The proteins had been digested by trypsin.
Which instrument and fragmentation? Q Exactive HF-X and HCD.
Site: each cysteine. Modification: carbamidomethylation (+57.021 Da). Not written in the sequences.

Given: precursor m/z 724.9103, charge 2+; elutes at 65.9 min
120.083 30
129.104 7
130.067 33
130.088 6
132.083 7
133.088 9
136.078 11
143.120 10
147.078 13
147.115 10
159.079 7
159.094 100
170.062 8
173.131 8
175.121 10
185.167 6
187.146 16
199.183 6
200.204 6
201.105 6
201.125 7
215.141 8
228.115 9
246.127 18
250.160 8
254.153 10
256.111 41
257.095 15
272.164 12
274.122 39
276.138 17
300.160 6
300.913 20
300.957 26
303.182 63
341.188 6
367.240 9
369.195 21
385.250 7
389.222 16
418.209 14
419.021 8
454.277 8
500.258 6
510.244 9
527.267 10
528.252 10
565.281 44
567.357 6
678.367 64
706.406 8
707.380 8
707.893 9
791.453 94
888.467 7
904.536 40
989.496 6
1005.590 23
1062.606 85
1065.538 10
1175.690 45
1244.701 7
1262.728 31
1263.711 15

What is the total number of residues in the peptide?
A total of 13 residues.

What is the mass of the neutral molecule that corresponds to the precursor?
Using (m/z − 1.00728) × 2, the mass is 1447.806 Da.

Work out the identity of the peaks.
- 175.12: y1 +R
- 303.18: y3 +GA
- 418.21: y4 +D
- 565.28: y5 +F
- 678.37: y6 +L
- 791.45: y7 +L
- 904.54: y8 +I
- 1005.59: y9 +T
- 1062.61: y10 +G
- 1175.69: y11 +L
- 1262.73: y12 +S
- 274.12: b2 +WS
- 256.11: b2-H2O
- 369.20: b3-H2O
- 527.27: b5-H2O
- 246.13: a2
- 159.08: int(GT)
- 173.13: int(SL-CO)
- 187.15: int(TI-CO)
- 201.13: int(SL)
- 215.14: int(TI)
- 254.15: int(LGT-H2O)
- 272.16: int(LGT)
- 385.25: int(LGTI)
- 120.08: F immonium
- 159.09: W immonium

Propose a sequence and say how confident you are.
WSLGTILLFDGAR, 0.99

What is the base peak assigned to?
The peak at m/z 159.094 is W immonium: the immonium ion of tryptophan.

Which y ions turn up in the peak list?
y1, y3, y4, y5, y6, y7, y8, y9, y10, y11 and y12.

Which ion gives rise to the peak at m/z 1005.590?
It is y9 at m/z 1005.590: the last 9 residues (TILLFDGAR), charge 1+.